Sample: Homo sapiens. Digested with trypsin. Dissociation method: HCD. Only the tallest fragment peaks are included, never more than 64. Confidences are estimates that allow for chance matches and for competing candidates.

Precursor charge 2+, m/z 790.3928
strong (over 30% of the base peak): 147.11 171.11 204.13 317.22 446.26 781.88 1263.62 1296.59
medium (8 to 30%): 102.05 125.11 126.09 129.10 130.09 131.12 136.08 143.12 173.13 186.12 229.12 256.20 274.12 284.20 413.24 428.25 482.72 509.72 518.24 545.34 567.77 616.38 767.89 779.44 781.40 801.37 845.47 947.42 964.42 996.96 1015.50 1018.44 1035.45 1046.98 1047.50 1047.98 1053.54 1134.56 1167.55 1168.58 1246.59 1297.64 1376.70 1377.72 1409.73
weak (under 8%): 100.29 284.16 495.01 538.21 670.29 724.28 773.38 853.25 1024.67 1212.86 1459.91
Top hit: (ac)-KIENC(cam)NYAVELGK - low, 50%; alternatively (ac)-KLENC(cam)NYAVELGK - low, 50%
Matched peaks (top candidate): y2 (204.13), y3 (317.22), precursor-NH3++ (781.88), y4 (446.26), b1 (171.11), y1 (147.11), y11 (1296.59), b8 (1035.45), y1-H2O (129.10), a1 (143.12), y10 (1167.55), b7 (964.42), precursor-H2O++ (781.40), b8++ (518.24), b7++ (482.72), b3 (413.24), imm(Y) (136.08), b8-NH3++ (509.72), y6 (616.38), a2 (256.20), y1-NH3 (130.09), imm(E) (102.05), int. VE (229.12), b2 (284.20), y7 (779.44), y5 (545.34), y2-H2O (186.12), b9++ (567.77), b8-NH3 (1018.44), y4-H2O (428.25), b5-NH3 (670.29)